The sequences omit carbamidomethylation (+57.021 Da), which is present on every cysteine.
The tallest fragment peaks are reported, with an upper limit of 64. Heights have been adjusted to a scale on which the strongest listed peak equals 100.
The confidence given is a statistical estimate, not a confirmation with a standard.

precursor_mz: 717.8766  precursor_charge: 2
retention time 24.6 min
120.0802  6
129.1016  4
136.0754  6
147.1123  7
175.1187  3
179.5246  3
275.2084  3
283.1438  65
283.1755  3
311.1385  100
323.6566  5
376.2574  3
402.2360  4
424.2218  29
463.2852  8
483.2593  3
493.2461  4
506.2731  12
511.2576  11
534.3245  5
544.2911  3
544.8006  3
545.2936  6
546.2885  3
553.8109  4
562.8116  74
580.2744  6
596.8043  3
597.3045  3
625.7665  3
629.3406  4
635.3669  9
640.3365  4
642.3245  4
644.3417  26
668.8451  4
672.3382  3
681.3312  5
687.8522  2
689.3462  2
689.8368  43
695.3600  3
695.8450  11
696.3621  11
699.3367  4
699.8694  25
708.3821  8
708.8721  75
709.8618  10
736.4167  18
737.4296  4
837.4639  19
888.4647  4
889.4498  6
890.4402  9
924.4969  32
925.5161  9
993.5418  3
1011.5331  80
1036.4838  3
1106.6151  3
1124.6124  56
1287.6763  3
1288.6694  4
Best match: FYLSSTTTASTKK
How sure: firm, 99%
Molecular formula: C64H103N15O22
Matched intensity: 76%
Backbone bonds with an ion: 12 of 12
Peak assignments:
- 120.0802: immonium F
- 129.1016: y1-H2O
- 136.0754: immonium Y
- 147.1123: y1
- 275.2084: y2
- 283.1438: a2
- 311.1385: b2
- 376.2574: y3
- 424.2218: b3
- 463.2852: y4
- 483.2593: a4
- 493.2461: b4-H2O
- 506.2731: y10^2
- 511.2576: b4
- 534.3245: y5
- 553.8109: y11-H2O^2
- 562.8116: y11^2
- 580.2744: b5-H2O
- 635.3669: y6
- 644.3417: y12^2
- 681.3312: b6-H2O
- 699.3367: b6
- 708.8721: precursor-H2O^2
- 736.4167: y7
- 837.4639: y8
- 924.4969: y9
- 1011.5331: y10
- 1106.6151: y11-H2O
- 1124.6124: y11
- 1287.6763: y12
- 1288.6694: y12 M+1

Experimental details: Sample conditions: run type: standard. For these spectra the fragmentation method was HCD. Origin: chemical peptide synthesis.